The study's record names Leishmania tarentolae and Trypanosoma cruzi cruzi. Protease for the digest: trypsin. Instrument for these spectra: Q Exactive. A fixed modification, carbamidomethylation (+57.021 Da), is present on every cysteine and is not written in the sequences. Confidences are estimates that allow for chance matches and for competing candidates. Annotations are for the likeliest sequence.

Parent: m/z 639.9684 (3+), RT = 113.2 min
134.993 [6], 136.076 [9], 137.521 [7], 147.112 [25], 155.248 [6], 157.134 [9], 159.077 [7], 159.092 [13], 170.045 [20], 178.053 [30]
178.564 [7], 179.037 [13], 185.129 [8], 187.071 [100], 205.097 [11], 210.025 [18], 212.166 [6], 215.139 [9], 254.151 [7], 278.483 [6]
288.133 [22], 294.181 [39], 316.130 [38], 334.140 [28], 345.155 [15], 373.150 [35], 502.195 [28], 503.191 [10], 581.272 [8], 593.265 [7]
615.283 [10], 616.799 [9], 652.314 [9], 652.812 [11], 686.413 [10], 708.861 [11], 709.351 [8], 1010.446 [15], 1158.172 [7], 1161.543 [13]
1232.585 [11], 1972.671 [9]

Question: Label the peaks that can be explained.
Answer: 147.112 y1 | 294.181 y2 | 686.413 y5 | 1161.543 y10 | 581.272 y10²⁺ | 1232.585 y11 | 616.799 y11²⁺ | 652.314 y12²⁺ | 708.861 y13²⁺ | 316.130 b3 | 373.150 b4 | 502.195 b5 | 615.283 b6 | 288.133 a3 | 345.155 a4 | 334.140 int(FGE) | 652.812 y12²⁺ isotope

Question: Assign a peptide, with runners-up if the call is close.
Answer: {"[Gln->pyro-Glu]-QGFGELAAGGDMDRHVFK": "very high, 99%"}

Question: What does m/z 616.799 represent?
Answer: Peak m/z 616.799 -> y11²⁺: the last 11 residues (AGGDMDRHVFK), charge 2+.

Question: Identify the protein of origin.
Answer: Trichohyalin (LtaPh_2210000, A0A640KG94, Leishmania tarentolae), residues 508 to 525.

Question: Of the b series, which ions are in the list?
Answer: b3, b4, b5 and b6.